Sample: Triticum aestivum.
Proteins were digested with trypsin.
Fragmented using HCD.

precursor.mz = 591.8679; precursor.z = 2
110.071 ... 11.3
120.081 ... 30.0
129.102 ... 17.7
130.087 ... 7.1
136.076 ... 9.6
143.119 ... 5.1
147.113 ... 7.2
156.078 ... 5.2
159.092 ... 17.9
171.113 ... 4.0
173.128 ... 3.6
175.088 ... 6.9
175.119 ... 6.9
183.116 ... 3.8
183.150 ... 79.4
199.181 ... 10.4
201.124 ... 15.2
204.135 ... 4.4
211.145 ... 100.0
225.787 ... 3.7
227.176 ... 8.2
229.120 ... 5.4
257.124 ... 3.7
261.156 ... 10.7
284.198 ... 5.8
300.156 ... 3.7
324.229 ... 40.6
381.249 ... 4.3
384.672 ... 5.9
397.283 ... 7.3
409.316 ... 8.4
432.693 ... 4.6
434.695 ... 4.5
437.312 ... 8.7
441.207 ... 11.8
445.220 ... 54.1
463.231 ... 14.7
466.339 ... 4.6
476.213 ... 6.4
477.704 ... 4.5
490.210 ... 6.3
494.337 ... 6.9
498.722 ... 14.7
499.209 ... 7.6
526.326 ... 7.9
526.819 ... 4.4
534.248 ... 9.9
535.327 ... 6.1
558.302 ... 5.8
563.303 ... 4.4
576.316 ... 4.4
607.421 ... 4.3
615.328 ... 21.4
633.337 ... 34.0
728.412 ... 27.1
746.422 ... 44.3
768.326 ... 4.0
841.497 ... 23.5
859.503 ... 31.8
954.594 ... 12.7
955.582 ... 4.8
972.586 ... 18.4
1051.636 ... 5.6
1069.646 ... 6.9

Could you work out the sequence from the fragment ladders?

The precursor sits at m/z 591.8679 with charge 2+, so the neutral mass is 1181.721 Da.

Start at 19.018 (water plus a proton) and follow the y series from the C-terminus:
y1 147.113: +128.095 = K
y2 204.135: +57.022 = G
y3 261.156: +57.021 = G
y? 463.231: +202.075 = maybe A + M, or C + V, or D + S; order not shown
y? 576.316: +113.085 = L/I
y? 633.337: +57.021 = G
y? 746.422: +113.085 = L/I
y? 859.503: +113.081 = L/I
y? 972.586: +113.083 = L/I
y? 1069.646: +97.060 = P
Subtracting the last y ion from MH+: 113.08 = L/I

The b ions, taken from the N-terminus, build up from a proton (1.007):
b2 211.145: +210.138 = maybe L/I + P; order not shown
b3 324.229: +113.084 = L/I
b4 437.312: +113.083 = L/I
b6 607.421: +170.109 = maybe A + V, or G + L/I; order not shown

Combined: LPLLLGL[202.075 Da]GGK. These steps give only the mass of each gap. Each L may be isoleucine.

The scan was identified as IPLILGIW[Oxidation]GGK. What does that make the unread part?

W[Oxidation] accounts for the 202.075 gap (calc. 202.074).
Total: 1181.717 Da calculated, 1181.721 Da from the precursor.

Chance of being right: 90%
Peak labels: {"y1-H2O": 129.10, "y1-NH3": 130.09, "internal LG-CO": 143.12, "y1": 147.11, "immonium W": 159.09, "internal LG": 171.11, "a2": 183.15, "internal LI-CO": 199.18, "y2": 204.14, "b2": 211.15, "internal LI": 227.18, "y3": 261.16, "internal ILG": 284.20, "b3": 324.23, "internal LILG": 397.28, "a4": 409.32, "b4": 437.31, "y4-H2O": 445.22, "y4": 463.23, "internal PLILG": 494.34, "y10 2+": 535.33, "y5": 576.32, "b6": 607.42, "y6": 633.34, "y7": 746.42, "y8": 859.50, "y9": 972.59, "y10": 1069.65}